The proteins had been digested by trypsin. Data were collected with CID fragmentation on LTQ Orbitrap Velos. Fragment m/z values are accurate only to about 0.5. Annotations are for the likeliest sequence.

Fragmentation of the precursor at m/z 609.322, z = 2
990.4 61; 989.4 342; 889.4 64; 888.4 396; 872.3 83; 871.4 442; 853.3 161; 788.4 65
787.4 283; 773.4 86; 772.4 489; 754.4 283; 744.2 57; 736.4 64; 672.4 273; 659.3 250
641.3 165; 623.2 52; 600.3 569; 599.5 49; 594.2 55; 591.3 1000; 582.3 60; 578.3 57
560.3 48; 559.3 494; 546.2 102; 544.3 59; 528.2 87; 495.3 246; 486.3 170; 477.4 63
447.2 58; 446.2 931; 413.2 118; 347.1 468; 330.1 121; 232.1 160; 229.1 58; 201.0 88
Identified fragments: 232.1: y2; 347.1: y3; 446.2: y4; 559.3: y5; 672.4: y6; 787.4: y7; 888.4: y8; 989.4: y9; 495.3: y9++; 229.1: b2; 330.1: b3; 546.2: b5; 659.3: b6; 772.4: b7; 871.4: b8; 486.3: y9-H2O++; 413.2: b4-H2O; 528.2: b5-H2O; 641.3: b6-H2O; 754.4: b7-H2O; 853.3: b8-H2O; 201.0: a2; 600.3: prec-H2O++; 447.2: y4 M+1; 560.3: y5 M+1; 773.4: b7 M+1; 788.4: y7 M+1; 872.3: b8 M+1; 889.4: y8 M+1; 990.4: y9 M+1
ID: DLTTDLIVN[Deamidated]GR (prob. 98%)
PTMs: deamidation on N9
Theoretical neutral mass: 1216.6299 Da
Intensity explained: 83%
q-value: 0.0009
Precursor neutral mass: 1216.629 Da
Order not fixed by the main ion series: D1-L2, G10-R11